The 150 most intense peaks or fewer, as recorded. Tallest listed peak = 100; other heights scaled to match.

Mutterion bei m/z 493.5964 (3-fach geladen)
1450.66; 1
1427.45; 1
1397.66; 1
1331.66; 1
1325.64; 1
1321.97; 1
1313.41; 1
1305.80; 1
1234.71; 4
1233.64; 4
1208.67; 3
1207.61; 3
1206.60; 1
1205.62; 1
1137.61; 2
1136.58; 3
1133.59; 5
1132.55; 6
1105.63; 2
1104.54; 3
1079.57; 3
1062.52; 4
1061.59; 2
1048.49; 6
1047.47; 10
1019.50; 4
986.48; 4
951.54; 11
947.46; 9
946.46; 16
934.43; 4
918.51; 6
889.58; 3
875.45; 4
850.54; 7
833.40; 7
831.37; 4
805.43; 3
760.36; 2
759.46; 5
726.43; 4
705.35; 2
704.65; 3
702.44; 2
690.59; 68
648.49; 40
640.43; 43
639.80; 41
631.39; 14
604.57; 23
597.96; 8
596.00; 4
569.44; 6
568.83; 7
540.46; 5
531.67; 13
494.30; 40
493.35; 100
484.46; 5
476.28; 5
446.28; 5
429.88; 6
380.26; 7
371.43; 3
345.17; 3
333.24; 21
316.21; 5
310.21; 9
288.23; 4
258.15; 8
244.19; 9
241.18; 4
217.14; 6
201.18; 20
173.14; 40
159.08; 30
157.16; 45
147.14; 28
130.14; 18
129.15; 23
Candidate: VTAAYDRQQLWK, 99%
Modified residues: none | Formula: C67H103N19O19 | Explained intensity: 40% | Bonds covered: 9 of 11 | From protein: Ras GTPase-activating-like protein IQGAP3 (IQGAP3, Q86VI3) | Taxon: Homo sapiens | Neutral mass: 1477.767 Da | Order taken from the database: Y5-D6
Peak labels: 147.14 y1, 333.24 y2, 446.28 y3, 702.44 y5, 429.88 y6++, 1136.58 y8, 568.83 y8++, 1207.61 y9, 604.57 y9++, 639.80 y10++, 690.59 y11++, 201.18 b2, 129.15 y1-H2O, 316.21 y2-NH3, 759.46 b7-H2O, 380.26 b7-H2O++, 173.14 a2, 244.19 a3, 159.08 immonium W, 760.36 b7-H2O M+1, 1137.61 y8 M+1

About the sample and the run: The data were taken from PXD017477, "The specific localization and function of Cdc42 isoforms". The sample was obtained from Homo sapiens. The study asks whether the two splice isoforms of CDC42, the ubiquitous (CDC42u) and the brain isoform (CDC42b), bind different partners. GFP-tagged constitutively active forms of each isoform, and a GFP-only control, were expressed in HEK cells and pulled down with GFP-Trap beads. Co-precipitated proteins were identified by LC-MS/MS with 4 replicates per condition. Sample conditions: strain: HEK; material: cell lysate; extract: GFP-Trap immunoprecipitation, on-bead trypsin/LysC digest; time: 2 days after transfection. The proteins were cleaved with trypsin. How were the spectra acquired? On Orbitrap Fusion, using HCD. Expect fragment mass errors of up to 0.5 m/z.